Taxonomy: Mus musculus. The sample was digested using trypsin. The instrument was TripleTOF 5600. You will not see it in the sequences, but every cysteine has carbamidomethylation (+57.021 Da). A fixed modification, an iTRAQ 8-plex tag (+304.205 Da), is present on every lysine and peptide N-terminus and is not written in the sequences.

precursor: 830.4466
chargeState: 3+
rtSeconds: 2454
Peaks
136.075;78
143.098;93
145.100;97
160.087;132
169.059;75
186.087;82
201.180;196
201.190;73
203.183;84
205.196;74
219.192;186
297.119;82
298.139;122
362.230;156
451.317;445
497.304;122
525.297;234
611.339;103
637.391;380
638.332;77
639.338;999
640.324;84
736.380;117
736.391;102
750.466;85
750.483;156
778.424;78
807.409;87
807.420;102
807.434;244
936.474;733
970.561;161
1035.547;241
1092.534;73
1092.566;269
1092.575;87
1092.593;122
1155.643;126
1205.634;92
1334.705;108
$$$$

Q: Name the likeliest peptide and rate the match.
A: GYNPAEVGLEGQGYLWK
Certainty: 99%

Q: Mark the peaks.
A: [(639.338, "b(3)"), (936.474, "b(6)"), (451.317, "y(1)"), (637.391, "y(2)"), (1092.566, "b(8)"), (807.434, "b(5)"), (1035.547, "b(7)"), (525.297, "b(2)"), (970.561, "y(5)"), (750.483, "y(3)"), (362.230, "b(1)"), (1155.643, "y(7)"), (298.139, "internal PAE"), (497.304, "a(2)"), (1334.705, "b(10)"), (611.339, "a(3)"), (736.391, "b(4)"), (1205.634, "b(9)"), (186.087, "internal GQ"), (136.075, "imm. Y")]